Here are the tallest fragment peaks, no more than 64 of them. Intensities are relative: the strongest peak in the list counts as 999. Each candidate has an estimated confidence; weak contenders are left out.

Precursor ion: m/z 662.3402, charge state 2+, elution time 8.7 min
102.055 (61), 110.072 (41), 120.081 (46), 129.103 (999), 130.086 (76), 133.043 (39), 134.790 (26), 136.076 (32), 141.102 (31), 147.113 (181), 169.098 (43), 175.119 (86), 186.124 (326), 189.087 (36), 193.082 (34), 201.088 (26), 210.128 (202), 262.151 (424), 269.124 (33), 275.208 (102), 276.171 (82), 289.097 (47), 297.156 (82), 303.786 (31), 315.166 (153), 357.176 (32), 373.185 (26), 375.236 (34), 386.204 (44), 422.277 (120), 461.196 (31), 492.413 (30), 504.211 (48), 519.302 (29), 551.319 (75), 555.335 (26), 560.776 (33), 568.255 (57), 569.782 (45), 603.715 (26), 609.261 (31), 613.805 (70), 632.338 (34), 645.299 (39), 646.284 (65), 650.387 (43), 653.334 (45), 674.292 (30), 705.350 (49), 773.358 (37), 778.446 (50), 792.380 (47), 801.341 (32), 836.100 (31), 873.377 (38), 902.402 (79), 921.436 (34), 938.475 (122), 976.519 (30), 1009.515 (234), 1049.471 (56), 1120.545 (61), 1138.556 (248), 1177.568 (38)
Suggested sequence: GKEAC(+57.02)QVEFKK (very high, 99%)
Elemental formula: C57H94N16O18S
Monoisotopic mass: 1322.6653 Da
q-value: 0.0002
Order not shown by the fragments: G1-K2
Peak labels:
147.113: y1
275.208: y2
422.277: y3
551.319: y4
650.387: y5
778.446: y6
938.475: y7
1009.515: y8
1138.556: y9
569.782: y9++
186.124: b2
315.166: b3
386.204: b4
674.292: b6
773.358: b7
902.402: b8
1049.471: b9
1177.568: b10
129.103: y1-H2O
130.086: y1-NH3
1120.545: y9-H2O
560.776: y9-H2O++
169.098: b2-NH3
297.156: b3-H2O
653.334: precursor-H2O++
201.088: internal EA
276.171: internal FK
289.097: internal C(+57.02)Q
357.176: internal QVE
102.055: Imm-E
120.081: Imm-F
133.043: Imm-C(cam)

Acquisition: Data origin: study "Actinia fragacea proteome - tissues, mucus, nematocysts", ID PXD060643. Material from Actinia fragacea was analysed. Sample conditions: extract: SDT buffer protein extract, trypsin digest. The digesting enzyme was trypsin. MS2 spectra: HCD, acquired on Q Exactive HF.